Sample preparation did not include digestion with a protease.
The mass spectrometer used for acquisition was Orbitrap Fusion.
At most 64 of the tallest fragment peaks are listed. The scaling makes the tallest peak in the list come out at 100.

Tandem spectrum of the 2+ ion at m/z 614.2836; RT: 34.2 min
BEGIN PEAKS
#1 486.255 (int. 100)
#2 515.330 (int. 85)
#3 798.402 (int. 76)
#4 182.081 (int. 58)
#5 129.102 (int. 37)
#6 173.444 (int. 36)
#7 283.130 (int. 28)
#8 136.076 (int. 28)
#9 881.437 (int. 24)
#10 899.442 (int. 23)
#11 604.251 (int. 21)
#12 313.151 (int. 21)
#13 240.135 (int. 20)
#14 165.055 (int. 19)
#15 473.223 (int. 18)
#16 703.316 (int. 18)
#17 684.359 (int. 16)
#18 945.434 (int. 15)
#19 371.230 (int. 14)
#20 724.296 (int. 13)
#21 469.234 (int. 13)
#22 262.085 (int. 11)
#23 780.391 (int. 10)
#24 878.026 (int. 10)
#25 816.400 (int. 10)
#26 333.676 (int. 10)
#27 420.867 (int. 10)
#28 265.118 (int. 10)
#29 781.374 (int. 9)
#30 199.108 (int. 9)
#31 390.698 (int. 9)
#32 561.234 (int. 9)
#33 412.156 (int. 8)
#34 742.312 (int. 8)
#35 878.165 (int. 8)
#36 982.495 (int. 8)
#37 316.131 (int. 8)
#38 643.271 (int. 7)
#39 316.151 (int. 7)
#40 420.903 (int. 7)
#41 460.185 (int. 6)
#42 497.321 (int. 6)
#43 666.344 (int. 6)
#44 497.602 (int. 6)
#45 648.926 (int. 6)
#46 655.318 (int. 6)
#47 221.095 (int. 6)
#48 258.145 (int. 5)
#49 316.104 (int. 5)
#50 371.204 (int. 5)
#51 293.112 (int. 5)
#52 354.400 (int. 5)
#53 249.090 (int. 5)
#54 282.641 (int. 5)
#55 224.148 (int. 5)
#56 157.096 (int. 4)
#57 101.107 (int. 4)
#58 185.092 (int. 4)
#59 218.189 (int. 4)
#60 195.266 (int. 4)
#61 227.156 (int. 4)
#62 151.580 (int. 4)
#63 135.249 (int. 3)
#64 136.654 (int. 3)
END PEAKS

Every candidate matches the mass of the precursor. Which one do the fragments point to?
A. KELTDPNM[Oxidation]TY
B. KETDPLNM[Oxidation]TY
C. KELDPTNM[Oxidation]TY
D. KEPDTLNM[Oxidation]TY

Answer C: KELDPTNM[Oxidation]TY.

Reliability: very strong, 99%
Fragment annotation:
- 101.107: a1
- 136.076: imm. Y
- 182.081: y1
- 199.108: int PT
- 221.095: int M[Oxidation]T-28
- 240.135: b2-18
- 249.090: int M[Oxidation]T
- 258.145: b2
- 262.085: int NM[Oxidation]
- 265.118: y2-18
- 283.130: y2
- 313.151: int PTN
- 333.676: b6-18^2+
- 371.230: b3
- 390.698: b7-18^2+
- 412.156: y3-18
- 460.185: int PTNM[Oxidation]
- 469.234: b4-17
- 473.223: b8^2+
- 486.255: b4
- 561.234: int PTNM[Oxidation]T
- 666.344: b6-18
- 684.359: b6
- 724.296: y6-18
- 742.312: y6
- 780.391: b7-18
- 781.374: b7-17
- 798.402: b7
- 881.437: b8-64
- 945.434: b8